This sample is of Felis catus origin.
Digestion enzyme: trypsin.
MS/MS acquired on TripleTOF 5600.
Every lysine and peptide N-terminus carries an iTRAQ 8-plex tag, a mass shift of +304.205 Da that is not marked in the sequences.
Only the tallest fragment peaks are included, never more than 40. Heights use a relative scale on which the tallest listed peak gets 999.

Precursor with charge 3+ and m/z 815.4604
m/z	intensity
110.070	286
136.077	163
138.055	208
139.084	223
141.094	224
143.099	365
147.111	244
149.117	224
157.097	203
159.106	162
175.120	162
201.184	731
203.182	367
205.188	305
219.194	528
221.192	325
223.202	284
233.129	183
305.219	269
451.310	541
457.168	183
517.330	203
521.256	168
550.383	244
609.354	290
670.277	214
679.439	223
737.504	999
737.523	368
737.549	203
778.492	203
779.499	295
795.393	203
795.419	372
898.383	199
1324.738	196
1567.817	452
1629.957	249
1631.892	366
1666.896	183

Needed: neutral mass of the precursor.
2443.359 Da, which is the difference m/z − 1.00728 multiplied by 3.

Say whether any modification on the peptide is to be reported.
Modifications to report: none.

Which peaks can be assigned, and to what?
451.310 y1; 550.383 y2; 679.439 y3; 778.492 y4; 737.504 b1; 1324.738 b6; 1567.817 b8; 1666.896 b9; 136.077 immonium Y

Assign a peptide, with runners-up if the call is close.
KPYPDDENVVEVK
Match confidence: firm, 99%
Runners-up: none

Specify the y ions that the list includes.
y1, y2, y3 and y4.